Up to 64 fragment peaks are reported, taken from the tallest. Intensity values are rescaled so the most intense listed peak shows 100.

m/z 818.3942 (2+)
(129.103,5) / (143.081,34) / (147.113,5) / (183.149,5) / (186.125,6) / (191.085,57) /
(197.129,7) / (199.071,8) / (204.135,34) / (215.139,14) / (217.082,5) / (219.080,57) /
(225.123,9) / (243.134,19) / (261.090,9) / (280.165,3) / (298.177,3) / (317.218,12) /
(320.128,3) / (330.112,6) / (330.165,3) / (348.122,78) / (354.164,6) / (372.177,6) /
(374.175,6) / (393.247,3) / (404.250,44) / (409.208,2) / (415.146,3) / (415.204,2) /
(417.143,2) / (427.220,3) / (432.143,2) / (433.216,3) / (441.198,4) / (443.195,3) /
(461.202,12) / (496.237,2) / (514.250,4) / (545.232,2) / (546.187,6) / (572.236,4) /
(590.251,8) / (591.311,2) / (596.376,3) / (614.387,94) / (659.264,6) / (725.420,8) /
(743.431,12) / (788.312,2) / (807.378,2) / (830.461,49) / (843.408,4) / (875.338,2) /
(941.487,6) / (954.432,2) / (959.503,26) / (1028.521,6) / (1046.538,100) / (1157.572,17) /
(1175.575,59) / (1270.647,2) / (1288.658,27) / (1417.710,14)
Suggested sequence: SMELESESEPISLGK
Probability correct: 0.99
Other candidates: none
Mods: none
Elemental formula: C68H114N16O28S
Monoisotopic mass: 1634.7709 Da
Error: +1.8 ppm
Share of listed intensity explained: 90%
Bonds covered: 12 of 14
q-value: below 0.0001
Protein: Peptidyl-prolyl cis-trans isomerase (SMACR_08818, A0A8S8ZGL9)
Protein positions: 119-133
Organism: Sordaria macrospora
Precursor neutral mass: 1634.774 Da
Residues the ladder does not order: S1-M2, P10-I11
Peak labels: {"147.11": "y1", "204.14": "y2", "317.22": "y3", "404.25": "y4", "614.39": "y6", "743.43": "y7", "830.46": "y8", "959.50": "y9", "1046.54": "y10", "1175.58": "y11", "1288.66": "y12", "1417.71": "y13", "219.08": "b2", "348.12": "b3", "461.20": "b4", "590.25": "b5", "129.10": "y1-H2O", "186.13": "y2-H2O", "596.38": "y6-H2O", "725.42": "y7-H2O", "941.49": "y9-H2O", "1028.52": "y10-H2O", "1157.57": "y11-H2O", "1270.65": "y12-H2O", "330.11": "b3-H2O", "443.20": "b4-H2O", "572.24": "b5-H2O", "659.26": "b6-H2O", "788.31": "b7-H2O", "875.34": "b8-H2O", "191.09": "a2", "320.13": "a3", "199.07": "internal-ES-H2O", "215.14": "internal-EL-CO", "217.08": "internal-ES", "225.12": "internal-EL-H2O", "243.13": "internal-EL", "261.09": "internal-ME", "280.17": "internal-PIS-H2O", "298.18": "internal-PIS", "330.17": "internal-LES", "354.16": "internal-ELE-H2O", "372.18": "internal-ELE", "374.18": "internal-MEL", "427.22": "internal-SEPI"}

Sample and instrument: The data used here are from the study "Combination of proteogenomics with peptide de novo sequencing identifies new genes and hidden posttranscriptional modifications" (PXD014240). The sample derives from Sordaria macrospora. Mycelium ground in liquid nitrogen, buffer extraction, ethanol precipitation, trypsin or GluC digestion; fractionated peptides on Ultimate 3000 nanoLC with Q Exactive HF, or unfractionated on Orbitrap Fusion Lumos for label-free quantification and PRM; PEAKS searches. Digest: trypsin.